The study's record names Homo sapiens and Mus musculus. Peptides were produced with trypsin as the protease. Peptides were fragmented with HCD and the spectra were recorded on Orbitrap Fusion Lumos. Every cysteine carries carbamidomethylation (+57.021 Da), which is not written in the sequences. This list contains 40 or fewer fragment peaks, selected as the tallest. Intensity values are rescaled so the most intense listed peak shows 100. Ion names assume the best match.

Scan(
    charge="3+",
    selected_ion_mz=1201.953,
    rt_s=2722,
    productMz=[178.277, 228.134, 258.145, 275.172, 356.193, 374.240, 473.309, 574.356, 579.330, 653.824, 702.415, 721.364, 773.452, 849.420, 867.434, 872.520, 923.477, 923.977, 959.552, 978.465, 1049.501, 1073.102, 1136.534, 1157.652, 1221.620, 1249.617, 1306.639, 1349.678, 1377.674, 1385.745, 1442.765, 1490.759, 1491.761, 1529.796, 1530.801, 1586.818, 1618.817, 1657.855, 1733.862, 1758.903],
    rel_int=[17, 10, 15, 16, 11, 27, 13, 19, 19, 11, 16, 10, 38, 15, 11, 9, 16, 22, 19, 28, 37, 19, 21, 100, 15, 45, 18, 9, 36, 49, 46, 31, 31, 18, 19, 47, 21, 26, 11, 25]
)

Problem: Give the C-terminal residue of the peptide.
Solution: Residue: lysine (K).

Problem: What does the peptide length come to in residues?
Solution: The peptide is 35 residues long.

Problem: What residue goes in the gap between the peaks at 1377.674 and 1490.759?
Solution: Between the peaks lies a gap of 113.085, matching leucine or isoleucine (L/I), for which the residue mass is 113.084.

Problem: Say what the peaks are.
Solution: 275.172 = y2 +QK; 374.240 = y3 +V; 473.309 = y4 +V; 574.356 = y5 +T; 702.415 = y6 +Q; 773.452 = y7 +A; 872.520 = y8 +V; 959.552 = y9 +S; 1157.652 = y11 +PT; 579.330 = y11++; 1385.745 = y13 +PM; 1442.765 = y14 +G; 1529.796 = y15 +S; 1586.818 = y16 +G; 1657.855 = y17 +A; 1758.903 = y18 +T; 721.364 = b6; 849.420 = b7 +Q; 978.465 = b8 +E; 1049.501 = b9 +A; 1136.534 = b10 +S; 1249.617 = b11 +L; 1306.639 = b12 +G; 653.824 = b12++; 1377.674 = b13 +A; 1490.759 = b14 +L; 1618.817 = b15 +Q; 923.477 = b17++ +NL; 258.145 = y2-NH3; 1221.620 = a11; 1349.678 = a13; 228.134 = int NL; 356.193 = int LQN; 923.977 = b17++ iso1; 1491.761 = b14 iso1; 1530.801 = y15 iso1

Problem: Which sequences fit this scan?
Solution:
1) SVRNYTQEASLGALQNLTAGSGPMPTSVAQTVVQK, 0.99

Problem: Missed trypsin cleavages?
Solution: 1 altogether: after R3.

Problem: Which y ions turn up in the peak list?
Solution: y2, y3, y4, y5, y6, y7, y8, y9, y11, y13, y14, y15, y16, y17 and y18.